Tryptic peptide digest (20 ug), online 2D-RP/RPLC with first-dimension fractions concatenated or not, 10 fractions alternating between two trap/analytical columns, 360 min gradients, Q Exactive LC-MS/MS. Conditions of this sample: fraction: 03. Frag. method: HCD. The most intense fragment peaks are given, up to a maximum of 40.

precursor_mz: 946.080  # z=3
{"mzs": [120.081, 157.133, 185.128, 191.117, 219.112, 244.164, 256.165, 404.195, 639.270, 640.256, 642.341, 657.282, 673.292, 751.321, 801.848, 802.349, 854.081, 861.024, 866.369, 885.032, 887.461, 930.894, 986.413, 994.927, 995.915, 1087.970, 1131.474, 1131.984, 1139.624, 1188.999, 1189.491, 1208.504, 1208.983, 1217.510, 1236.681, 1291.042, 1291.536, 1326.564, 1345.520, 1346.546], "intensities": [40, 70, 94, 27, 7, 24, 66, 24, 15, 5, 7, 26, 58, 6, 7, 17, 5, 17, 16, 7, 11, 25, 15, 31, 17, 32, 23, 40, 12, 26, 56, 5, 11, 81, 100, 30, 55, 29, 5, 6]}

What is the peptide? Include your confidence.
ALAFGN[Deamidated]SWQEETRPGC[Carbamidomethyl]GATEPGDC[Carbamidomethyl]PK (98%)

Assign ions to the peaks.
b2 185.128 | y22^2 1217.510 | a2 157.133 | b3 256.165 | y6 673.292 | y21^2+i 1189.491 | y23^2+i 1291.536 | y20^2+i 1131.984 | imm. F 120.081 | y19^2 1087.970 | y18^2 994.927 | y23^2 1291.042 | y24^2 1326.564 | internal-AF-CO 191.117 | y21^2 1188.999 | y17^2 930.894 | y3 404.195 | y2 244.164 | y20^2 1131.474 | y23^3 861.024 | y7 802.349 | y16^2 866.369 | y18-NH3^2 986.413 | y22-NH3^2 1208.983 | internal-AF 219.112 | y15^2 801.848 | y14^2 751.321 | b23-NH3^2 1208.504